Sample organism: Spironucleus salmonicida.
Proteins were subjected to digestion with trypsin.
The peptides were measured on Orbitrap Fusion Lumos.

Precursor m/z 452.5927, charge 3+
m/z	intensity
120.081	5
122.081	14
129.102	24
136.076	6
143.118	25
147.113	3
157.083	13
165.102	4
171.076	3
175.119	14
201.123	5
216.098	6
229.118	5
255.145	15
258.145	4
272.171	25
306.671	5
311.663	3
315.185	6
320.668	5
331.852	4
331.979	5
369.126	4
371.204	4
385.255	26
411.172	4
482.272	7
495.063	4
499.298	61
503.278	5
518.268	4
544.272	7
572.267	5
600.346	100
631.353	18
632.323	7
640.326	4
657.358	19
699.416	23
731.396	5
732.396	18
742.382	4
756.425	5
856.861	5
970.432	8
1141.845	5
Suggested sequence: IKEQSAVTNLPR
Estimated confidence: 0.98
Molecular formula: C58H102N18O19 | Calculated mass: 1354.7569 Da | Mass error: -0.4 ppm | Intensity explained: 58% | Backbone bonds with an ion: 6 of 11 | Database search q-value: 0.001 | Protein match: Uncharacterized protein (SS50377_14730, V6LLT8) | Protein positions: 159-170 | Organism: Spironucleus salmonicida | Measured neutral mass: 1354.756 Da | Order taken from the database: I1-A6
Annotation: y1 = 175.119; y2 = 272.171; y3 = 385.255; y4 = 499.298; y5 = 600.346; y6 = 699.416; b6 = 657.358; b7 = 756.425; y2-NH3 = 255.145; y4-NH3 = 482.272; b6-NH3 = 640.326; b6-NH3 2+ = 320.668; int VT = 201.123; int QS = 216.098; int KE = 258.145